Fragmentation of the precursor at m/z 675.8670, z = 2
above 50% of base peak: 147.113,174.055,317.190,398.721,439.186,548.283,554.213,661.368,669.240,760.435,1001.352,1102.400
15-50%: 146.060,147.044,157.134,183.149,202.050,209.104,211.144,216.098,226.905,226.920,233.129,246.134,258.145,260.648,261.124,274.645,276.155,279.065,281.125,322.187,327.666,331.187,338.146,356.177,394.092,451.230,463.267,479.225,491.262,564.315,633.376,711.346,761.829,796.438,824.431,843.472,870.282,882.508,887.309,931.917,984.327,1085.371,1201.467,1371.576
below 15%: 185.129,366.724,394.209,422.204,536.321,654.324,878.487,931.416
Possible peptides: {"TVMHFLVNYVK": "tentative, 60%", "none of these": "tentative, 40%"}
Ion assignments: y1 at 147.113; y7 at 882.508

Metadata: Digest: trypsin. Fragmentation was carried out by HCD, with Orbitrap Exploris 480 as the instrument.